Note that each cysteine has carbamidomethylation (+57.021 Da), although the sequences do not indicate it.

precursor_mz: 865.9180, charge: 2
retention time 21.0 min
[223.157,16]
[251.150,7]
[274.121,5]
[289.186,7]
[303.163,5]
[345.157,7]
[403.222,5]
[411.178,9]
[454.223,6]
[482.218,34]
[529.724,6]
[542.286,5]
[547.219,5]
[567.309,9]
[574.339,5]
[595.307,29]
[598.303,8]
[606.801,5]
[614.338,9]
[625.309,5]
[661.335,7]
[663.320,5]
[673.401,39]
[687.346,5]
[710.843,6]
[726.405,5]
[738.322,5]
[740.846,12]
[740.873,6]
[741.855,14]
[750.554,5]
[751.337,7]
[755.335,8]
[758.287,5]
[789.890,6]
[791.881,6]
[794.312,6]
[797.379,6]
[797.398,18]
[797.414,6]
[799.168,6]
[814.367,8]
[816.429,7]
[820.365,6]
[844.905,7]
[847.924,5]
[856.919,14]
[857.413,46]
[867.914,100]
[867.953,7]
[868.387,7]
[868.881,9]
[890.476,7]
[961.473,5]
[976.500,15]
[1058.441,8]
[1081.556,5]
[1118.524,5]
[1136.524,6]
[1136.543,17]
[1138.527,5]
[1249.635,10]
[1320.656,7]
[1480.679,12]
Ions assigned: y5 at 574.339, y6 +V at 673.401, y9 +STD at 976.500, y10 +C at 1136.543, y11 +I at 1249.635, y11^2+ at 625.309, y12 +A at 1320.656, y13 +C at 1480.679, y13^2+ at 740.846, y14^2+ +I at 797.398, b2 +HI at 251.150, b3 +C at 411.178, b4 +A at 482.218, b5 +I at 595.307, b6 +C at 755.335, b9 +STD at 1058.441, b9^2+ at 529.724, y10-H2O at 1118.524, a2 at 223.157, a4 at 454.223, a5 at 567.309, p-H2O^2+ at 856.919, p-NH3^2+ at 857.413, int. IC at 274.121, int. ICA at 345.157
ID: HICAICSTDVEAAKR
Probability: 99%
Matched intensity: 51%
Backbone bonds with an ion: 8 of 14
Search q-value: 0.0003
Residues whose order the peaks leave open: S7-D9, E11-R15

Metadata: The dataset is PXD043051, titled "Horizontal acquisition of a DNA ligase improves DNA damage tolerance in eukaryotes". The sample is from Adineta vaga. Experimental condition: material: whole animal soluble protein extract. Peptides were produced with trypsin as the protease. Instrument of acquisition: timsTOF Pro.